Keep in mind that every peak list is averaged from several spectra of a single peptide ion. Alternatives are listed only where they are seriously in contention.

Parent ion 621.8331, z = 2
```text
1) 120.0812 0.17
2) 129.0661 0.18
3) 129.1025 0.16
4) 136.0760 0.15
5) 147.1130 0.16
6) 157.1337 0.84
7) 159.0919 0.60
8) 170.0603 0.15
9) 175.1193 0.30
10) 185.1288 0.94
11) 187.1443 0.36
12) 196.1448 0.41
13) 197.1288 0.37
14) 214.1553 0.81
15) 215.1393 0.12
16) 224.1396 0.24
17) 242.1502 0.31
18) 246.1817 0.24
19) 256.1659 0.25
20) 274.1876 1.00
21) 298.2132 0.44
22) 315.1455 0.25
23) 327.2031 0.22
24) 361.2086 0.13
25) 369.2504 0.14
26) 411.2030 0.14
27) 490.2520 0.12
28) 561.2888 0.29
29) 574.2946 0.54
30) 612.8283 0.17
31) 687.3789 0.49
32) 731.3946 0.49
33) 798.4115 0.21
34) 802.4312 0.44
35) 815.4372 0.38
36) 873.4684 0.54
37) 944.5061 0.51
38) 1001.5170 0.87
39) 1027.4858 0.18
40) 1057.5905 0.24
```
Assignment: QIWQIANDVR (prob. 0.99)
Intensity explained: 56% | Backbone bonds with an ion: 6 of 9 | Residues the ladder does not order: Q1-I2, A6-D8
Annotated peaks:
int IA-28 157.1337
immonium W 159.0919
y1 175.1193
int IA 185.1288
a2 214.1553
b2-18 224.1396
b2 242.1502
y2 274.1876
int WQ 315.1455
b3-17 411.2030
y5 574.2946
p-18^2 612.8283
y6 687.3789
y7-17 798.4115
y7 815.4372
y8 1001.5170

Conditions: Origin (species): Escherichia coli. Method used for fragmentation: HCD.